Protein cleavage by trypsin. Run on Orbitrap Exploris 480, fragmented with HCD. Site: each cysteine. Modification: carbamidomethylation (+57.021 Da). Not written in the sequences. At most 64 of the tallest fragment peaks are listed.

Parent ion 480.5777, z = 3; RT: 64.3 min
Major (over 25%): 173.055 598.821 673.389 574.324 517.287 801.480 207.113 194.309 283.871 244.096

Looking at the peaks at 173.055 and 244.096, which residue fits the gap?
The interval measures 71.041 and matches alanine (A), residue mass 71.037.

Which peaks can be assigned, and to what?
574.324 y5
673.389 y6 +V
801.480 y7 +K
517.287 y9++ +MT
598.821 y10++ +Y
173.055 b2 +DG
244.096 b3 +A

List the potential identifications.
DGAYMTKVDLQAK (prob. 99%)